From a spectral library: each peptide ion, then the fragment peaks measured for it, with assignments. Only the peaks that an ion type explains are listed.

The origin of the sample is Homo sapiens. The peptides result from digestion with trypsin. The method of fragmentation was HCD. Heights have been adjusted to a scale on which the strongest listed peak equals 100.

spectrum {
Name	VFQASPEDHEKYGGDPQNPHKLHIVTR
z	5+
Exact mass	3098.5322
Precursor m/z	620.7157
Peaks
101.072  25 imm(Q)
110.071  10 imm(H)
120.081  100 imm(F)
136.076  10 imm(Y)
219.149  73 a2
247.144  28 b2
375.196  9 b3
480.613  29 y12^3
488.318  8 y4
502.306  9 y8^2
550.840  23 y9^2
625.380  14 y5
720.423  54 y12^2
738.462  17 y6
759.365  19 b7
834.949  13 y15^2
856.428  31 y22^3
866.560  8 y7
885.445  15 y23^3
916.477  12 y16^2
}
Est. probability: 99%

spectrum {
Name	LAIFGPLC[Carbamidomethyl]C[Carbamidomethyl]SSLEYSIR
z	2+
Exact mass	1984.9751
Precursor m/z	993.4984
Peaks
120.081  38 imm(F)
127.087  11 int(GP-CO)
136.076  15 imm(Y)
155.081  13 int(GP)
157.133  16 a2
175.119  26 y1
183.149  21 int(PL-CO)
185.129  68 b2
211.144  16 int(PL)
288.203  11 y2
298.213  67 b3
302.150  11 int(FGP)
318.182  24 int(IFG)
332.197  10 int(AIF)
371.175  11 int(PLC[Carbamidomethyl])
375.236  26 y3
389.218  38 int(AIFG)
538.298  30 y4
637.778  10 y10^2
667.342  21 y5
742.847  64 y12^2
743.348  64 y12^2 iso1
771.357  47 y13^2
780.419  10 y6
844.894  45 y14^2
845.391  55 y14^2 iso1
867.456  19 y7
954.487  45 y8
1114.522  62 y9
1274.555  71 y10
1387.639  15 y11
1484.686  86 y12
1541.709  100 y13
1688.768  30 y14
}
Est. probability: 99%

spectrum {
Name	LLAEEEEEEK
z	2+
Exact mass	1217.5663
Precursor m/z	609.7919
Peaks
129.102  10 y1-H2O
130.086  6 y1-NH3
147.113  7 y1
199.181  57 a2
227.175  30 b2
276.155  3 y2
298.211  3 b3
534.241  3 y4
663.284  7 y5
792.328  14 y6
921.368  19 y7
992.406  100 y8
1105.488  11 y9
}
Est. probability: 99%

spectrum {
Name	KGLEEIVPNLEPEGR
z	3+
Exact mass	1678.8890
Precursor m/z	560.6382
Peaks
175.120  3 y1
184.109  4 int(PN-CO)
199.108  2 int(EP-CO)
212.104  24 int(PN)
215.139  2 int(LE-CO)
227.104  3 int(EP)
229.622  13 y4^2
232.141  17 y2
243.134  4 int(LE)
299.208  2 b3
325.188  8 int(PNL)
361.185  4 y3
372.179  1 int(LEE)
428.252  3 b4
429.199  3 int(GLEE)
440.226  3 y4-H2O
441.209  3 y4-NH3
447.721  3 y8-NH3^2
454.232  7 int(PNLE)
456.234  22 y8^2
458.237  100 y4
547.320  2 b10^2
557.295  10 b5
569.270  5 y5-H2O
587.281  22 y5
642.386  5 a6
652.370  3 b6-H2O
670.380  31 b6
741.456  8 a7
751.435  4 b7-H2O
769.448  64 b7
797.383  2 y7-NH3
814.409  15 y7
894.439  6 y8-NH3
911.461  21 y8
980.544  28 b9
1093.630  4 b10
}
Est. probability: 99%

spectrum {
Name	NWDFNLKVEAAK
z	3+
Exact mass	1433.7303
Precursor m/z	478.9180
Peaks
102.055  8 imm(E)
120.081  87 imm(F)
129.102  100 y1-H2O
130.086  42 y1-NH3
147.113  53 y1
159.091  35 imm(W)
200.139  9 y2-H2O
201.123  16 y2-NH3
218.150  15 y2
229.118  8 int(VE)
235.107  26 int(DF-CO)
242.185  5 int(LK)
262.118  9 int(FN)
263.101  8 int(DF)
273.134  22 a2
289.186  17 y3
300.155  8 int(VEA)
377.145  10 int(DFN)
418.229  14 y4
428.251  7 y8-NH3^2
436.764  7 y8^2
499.288  5 y5-H2O
510.302  8 y9^2
517.296  29 y5
567.811  16 y10^2
645.392  22 y6
758.476  11 y7
}
Est. probability: 99%

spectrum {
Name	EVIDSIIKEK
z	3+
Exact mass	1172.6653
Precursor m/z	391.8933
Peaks
102.053  18 a1
129.101  37 y1-H2O
130.085  15 y1-NH3
147.112  25 y1
175.070  21 int(DS-CO)
185.162  23 int(VI-CO)
201.121  100 a2
203.065  13 int(DS)
211.106  14 b2-H2O
213.158  6 int(VI)
229.115  35 b2
242.184  10 int(IK)
258.142  8 y2-H2O
276.153  14 y2
298.136  21 int(IDS-H2O)
315.712  13 y5^2
316.147  27 int(IDS)
359.228  14 y6^2
386.234  5 y3-H2O
404.246  39 y3
416.739  58 y7^2
473.279  39 y8^2
517.329  58 y4
630.416  31 y5
717.445  48 y6
832.470  75 y7
}
Est. probability: 99%